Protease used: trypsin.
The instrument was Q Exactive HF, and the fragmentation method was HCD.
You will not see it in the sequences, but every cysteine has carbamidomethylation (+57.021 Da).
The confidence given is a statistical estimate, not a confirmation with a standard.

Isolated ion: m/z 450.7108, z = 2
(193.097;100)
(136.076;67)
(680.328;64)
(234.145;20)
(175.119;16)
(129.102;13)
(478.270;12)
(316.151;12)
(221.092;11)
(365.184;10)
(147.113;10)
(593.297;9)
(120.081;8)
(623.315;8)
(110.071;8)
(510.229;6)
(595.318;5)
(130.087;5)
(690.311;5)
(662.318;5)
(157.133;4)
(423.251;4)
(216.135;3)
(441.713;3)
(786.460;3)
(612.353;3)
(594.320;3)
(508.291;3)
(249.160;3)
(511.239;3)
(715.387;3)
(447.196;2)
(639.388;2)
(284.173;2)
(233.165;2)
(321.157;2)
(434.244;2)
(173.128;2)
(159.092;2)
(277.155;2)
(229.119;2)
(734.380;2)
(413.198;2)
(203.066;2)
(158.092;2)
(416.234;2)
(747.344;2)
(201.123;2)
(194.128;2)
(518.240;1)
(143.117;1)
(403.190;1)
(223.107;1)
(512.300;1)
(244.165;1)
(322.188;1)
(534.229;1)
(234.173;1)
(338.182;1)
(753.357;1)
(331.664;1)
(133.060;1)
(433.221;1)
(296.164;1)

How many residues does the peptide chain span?
8 residues in total.

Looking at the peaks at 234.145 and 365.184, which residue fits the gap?
For a gap of 131.039, the match is methionine (M), with residue mass 131.040.

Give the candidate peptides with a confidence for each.
GYSDLMSK
Probability correct: 99%

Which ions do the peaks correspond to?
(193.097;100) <a2+>
(136.076;67) <imm. Y>
(680.328;64) <y6+>
(234.145;20) <y2+>
(175.119;16) <none>
(129.102;13) <y1-H2O+>
(478.270;12) <y4+>
(316.151;12) <internal-SDL>
(221.092;11) <b2+>
(365.184;10) <y3+>
(147.113;10) <y1+>
(593.297;9) <y5+>
(120.081;8) <none>
(623.315;8) <none>
(110.071;8) <none>
(510.229;6) <none>
(595.318;5) <none>
(130.087;5) <y1-NH3+>
(690.311;5) <none>
(662.318;5) <y6-H2O+>
(157.133;4) <none>
(423.251;4) <none>
(216.135;3) <y2-H2O+>
(441.713;3) <none>
(786.460;3) <none>
(612.353;3) <none>
(594.320;3) <none>
(508.291;3) <none>
(249.160;3) <none>
(511.239;3) <none>
(715.387;3) <none>
(447.196;2) <none>
(639.388;2) <none>
(284.173;2) <none>
(233.165;2) <none>
(321.157;2) <none>
(434.244;2) <none>
(173.128;2) <none>
(159.092;2) <none>
(277.155;2) <none>
(229.119;2) <internal-DL>
(734.380;2) <none>
(413.198;2) <y7-H2O++>
(203.066;2) <internal-SD>
(158.092;2) <none>
(416.234;2) <none>
(747.344;2) <none>
(201.123;2) <internal-DL-CO>
(194.128;2) <none>
(518.240;1) <none>
(143.117;1) <none>
(403.190;1) <none>
(223.107;1) <none>
(512.300;1) <none>
(244.165;1) <none>
(322.188;1) <none>
(534.229;1) <none>
(234.173;1) <none>
(338.182;1) <none>
(753.357;1) <none>
(331.664;1) <y6-H2O++>
(133.060;1) <none>
(433.221;1) <none>
(296.164;1) <none>

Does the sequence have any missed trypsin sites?
None were missed.

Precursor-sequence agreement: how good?
That is an error of +1.3 ppm, since the calculated m/z is 450.7102.

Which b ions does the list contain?
b2.

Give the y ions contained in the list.
y1, y2, y3, y4, y5 and y6.